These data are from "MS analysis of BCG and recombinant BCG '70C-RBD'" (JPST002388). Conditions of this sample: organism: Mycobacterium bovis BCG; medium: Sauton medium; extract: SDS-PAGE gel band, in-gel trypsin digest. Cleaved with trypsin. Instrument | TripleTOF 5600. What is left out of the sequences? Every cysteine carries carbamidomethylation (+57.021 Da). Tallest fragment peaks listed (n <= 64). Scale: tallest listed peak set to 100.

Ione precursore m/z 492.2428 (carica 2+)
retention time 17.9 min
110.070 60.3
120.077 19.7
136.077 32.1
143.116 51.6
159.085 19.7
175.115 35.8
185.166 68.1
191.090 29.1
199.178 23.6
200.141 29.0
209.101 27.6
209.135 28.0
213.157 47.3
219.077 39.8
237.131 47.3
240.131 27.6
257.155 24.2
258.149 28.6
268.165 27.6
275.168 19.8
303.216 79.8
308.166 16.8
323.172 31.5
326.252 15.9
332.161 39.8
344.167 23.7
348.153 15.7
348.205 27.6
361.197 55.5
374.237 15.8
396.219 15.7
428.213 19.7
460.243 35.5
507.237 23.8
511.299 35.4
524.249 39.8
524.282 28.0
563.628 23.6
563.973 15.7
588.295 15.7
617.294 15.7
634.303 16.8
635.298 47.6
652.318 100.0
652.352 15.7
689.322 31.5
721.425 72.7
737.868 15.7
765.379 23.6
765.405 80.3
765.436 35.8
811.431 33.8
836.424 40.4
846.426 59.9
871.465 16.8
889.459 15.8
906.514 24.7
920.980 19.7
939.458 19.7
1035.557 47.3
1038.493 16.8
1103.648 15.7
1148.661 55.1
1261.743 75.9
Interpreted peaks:
- y1, 175.115
- y2, 361.197
- y3, 524.249
- y4, 652.318
- y5, 765.405
- y6, 836.424
- b2, 219.077
- b3, 332.161
- y2-NH3, 344.167
- y3-NH3, 507.237
- y4-H2O, 634.303
- y4-NH3, 635.298
- b3-CH4SO, 268.165
- b4-CH4SO, 396.219
- a2, 191.090
- precursor-CH4SO^2, 460.243
- immonium Y, 136.077
Peptide call: M[Oxidation]ALQYWR 99%
Modified residues: oxidation on M1
Formula: C45H66N12O11S
Theoretical neutral mass: 982.4695 Da
Error: +1.6 ppm
Share of listed intensity explained: 32%
Bond coverage: 6 of 6
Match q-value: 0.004
Measured neutral mass: 982.471 Da
Residues the ladder does not order: none